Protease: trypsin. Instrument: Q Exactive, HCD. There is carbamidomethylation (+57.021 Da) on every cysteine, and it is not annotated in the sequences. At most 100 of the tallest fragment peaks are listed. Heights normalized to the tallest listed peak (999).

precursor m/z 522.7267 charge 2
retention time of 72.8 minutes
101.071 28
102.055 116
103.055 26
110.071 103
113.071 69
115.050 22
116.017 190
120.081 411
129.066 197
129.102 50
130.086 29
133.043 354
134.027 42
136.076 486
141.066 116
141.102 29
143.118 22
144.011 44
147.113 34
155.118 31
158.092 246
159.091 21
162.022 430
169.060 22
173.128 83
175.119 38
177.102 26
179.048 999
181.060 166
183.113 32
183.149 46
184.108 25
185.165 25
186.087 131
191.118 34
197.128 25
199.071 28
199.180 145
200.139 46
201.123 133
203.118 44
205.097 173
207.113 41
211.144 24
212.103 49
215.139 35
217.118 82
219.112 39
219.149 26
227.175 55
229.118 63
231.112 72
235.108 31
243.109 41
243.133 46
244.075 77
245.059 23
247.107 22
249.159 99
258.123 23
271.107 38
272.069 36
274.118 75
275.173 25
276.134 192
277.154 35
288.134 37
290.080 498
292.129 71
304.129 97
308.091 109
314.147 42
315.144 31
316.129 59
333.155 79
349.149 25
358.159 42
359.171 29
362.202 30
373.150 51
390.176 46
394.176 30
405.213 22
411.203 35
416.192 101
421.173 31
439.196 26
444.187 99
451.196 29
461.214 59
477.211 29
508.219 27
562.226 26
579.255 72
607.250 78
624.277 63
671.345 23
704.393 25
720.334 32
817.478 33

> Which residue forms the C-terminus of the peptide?
C (cysteine).

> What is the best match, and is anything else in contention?
NAFGAYIEC, 0.99

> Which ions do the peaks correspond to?
101.071: int(GA-CO) | 102.055: imm E | 120.081: imm F | 129.066: int(GA) | 133.043: imm C(cam) | 136.076: imm Y | 158.092: a2+ | 169.060: b2-NH3+ | 177.102: int(FG-CO) | 179.048: y1+ | 186.087: b2+ | 191.118: int(AF-CO) | 205.097: int(FG) | 207.113: int(AY-CO) | 215.139: int(IE-CO) | 219.112: int(AF) | 235.108: int(AY) | 243.133: int(IE) | 249.159: int(YI-CO) | 276.134: int(AFG) | 277.154: int(YI) | 290.080: y2-H2O+ | 292.129: int(GAY) | 308.091: y2+ | 315.144: b3-H2O+ | 316.129: b3-NH3+ | 333.155: b3+ | 373.150: b4-NH3+ | 390.176: b4+ | 405.213: int(GAYI) | 421.173: y3+ | 439.196: int(FGAY) | 444.187: b5-NH3+ | 461.214: b5+ | 607.250: b6-NH3+ | 624.277: b6+ | 720.334: b7-NH3+

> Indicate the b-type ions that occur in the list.
b2, b3, b4, b5 and b6.

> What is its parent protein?
BMA-SRP-2 (bma-srp-2, O18656), residues 98 to 106.

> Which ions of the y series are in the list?
y1, y2 and y3.